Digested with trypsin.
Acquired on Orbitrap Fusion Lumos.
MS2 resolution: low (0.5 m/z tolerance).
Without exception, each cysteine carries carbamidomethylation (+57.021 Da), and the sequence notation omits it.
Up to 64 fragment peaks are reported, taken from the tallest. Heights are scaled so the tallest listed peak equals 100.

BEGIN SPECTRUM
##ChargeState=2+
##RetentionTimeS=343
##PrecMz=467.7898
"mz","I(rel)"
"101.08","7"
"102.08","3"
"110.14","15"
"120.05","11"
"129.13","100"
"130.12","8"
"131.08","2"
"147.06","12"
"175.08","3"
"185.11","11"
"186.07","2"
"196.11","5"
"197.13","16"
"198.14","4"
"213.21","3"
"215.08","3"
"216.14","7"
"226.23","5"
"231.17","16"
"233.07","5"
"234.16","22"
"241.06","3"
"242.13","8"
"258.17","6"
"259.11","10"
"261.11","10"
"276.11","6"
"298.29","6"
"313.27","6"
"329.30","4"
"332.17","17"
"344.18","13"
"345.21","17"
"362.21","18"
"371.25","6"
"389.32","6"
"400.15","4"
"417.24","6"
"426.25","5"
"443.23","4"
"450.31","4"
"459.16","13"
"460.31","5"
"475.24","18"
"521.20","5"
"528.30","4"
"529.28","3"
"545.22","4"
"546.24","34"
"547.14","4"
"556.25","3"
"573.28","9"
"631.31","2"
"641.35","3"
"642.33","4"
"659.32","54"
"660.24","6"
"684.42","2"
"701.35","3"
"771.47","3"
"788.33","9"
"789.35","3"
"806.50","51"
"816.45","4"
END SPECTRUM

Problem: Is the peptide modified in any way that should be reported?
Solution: No modification to report.

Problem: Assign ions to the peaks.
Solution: 147.06 = y1 +K, 234.16 = y2 +S, 362.21 = y3 +Q, 475.24 = y4 +L, 546.24 = y5 +A, 659.32 = y6 +L, 806.50 = y7 +F, 276.11 = b2 +KF, 389.32 = b3 +L, 573.28 = b5 +AL, 701.35 = b6 +Q, 788.33 = b7 +S, 129.13 = y1-H2O, 216.14 = y2-H2O, 344.18 = y3-H2O, 345.21 = y3-NH3, 528.30 = y5-H2O, 641.35 = y6-H2O, 642.33 = y6-NH3, 258.17 = b2-H2O, 259.11 = b2-NH3, 371.25 = b3-H2O, 443.23 = b4-NH3, 556.25 = b5-NH3, 684.42 = b6-NH3, 771.47 = b7-NH3, 101.08 = a1, 120.05 = Imm-F, 547.14 = y5 13C, 660.24 = y6 13C

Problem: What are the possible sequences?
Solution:
1. KFLALQSK (0.99)

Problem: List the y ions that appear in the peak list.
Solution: y1, y2, y3, y4, y5, y6 and y7.

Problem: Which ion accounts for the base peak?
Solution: The annotation at m/z 129.13 is y1-H2O, which stands for the last residue (K), charge 1+ after loss of water.